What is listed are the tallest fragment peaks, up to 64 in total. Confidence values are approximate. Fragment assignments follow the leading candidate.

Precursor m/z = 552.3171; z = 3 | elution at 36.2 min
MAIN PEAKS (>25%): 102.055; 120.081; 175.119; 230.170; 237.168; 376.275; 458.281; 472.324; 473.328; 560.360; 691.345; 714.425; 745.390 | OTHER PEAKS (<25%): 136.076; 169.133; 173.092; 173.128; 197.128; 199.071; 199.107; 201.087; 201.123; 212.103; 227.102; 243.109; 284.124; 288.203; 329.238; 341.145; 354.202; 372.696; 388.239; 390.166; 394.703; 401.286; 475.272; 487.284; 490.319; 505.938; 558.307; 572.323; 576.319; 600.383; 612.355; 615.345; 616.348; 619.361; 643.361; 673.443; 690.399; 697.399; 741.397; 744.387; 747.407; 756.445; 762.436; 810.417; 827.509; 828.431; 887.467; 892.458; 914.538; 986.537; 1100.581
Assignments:
imm. E	102.055
y1	175.119
cleaved tag	230.170
EPG internal	284.124
y2	288.203
b1	329.238
y3	401.286
b2	458.281
y4	472.324
y5	600.383
b4	612.355
y6-17	697.399
y6	714.425
b5	741.397
b6-18	810.417
y7	827.509
b6	828.431
y8	914.538
Possible peptides:
1. [TMT6plex]-VEPGESLNQALIR: 99%
Modifications: a TMT 6/10/11-plex tag on the N-terminus
Theoretical neutral mass: 1653.9253 Da
Precursor mass error: +2.5 ppm
Bond coverage: 11 of 12
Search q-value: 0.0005
Protein: 8-oxo-dGTP diphosphatase (E8L03_08845, A0ABX6NEJ2)
Protein's organism: Oceanidesulfovibrio marinus
Measured neutral mass: 1653.929 Da

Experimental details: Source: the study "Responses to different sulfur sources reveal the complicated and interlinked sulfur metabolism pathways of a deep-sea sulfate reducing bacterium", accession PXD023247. The sample comes from Oceanidesulfovibrio marinus. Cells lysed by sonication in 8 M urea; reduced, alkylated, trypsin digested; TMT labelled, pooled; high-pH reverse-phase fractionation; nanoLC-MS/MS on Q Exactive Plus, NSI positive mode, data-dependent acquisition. Sample conditions: run type: fraction series; strain: CS1; material: cells. Proteolytic enzyme: trypsin. Instrument used: Q Exactive Plus. Fragmentation used: HCD.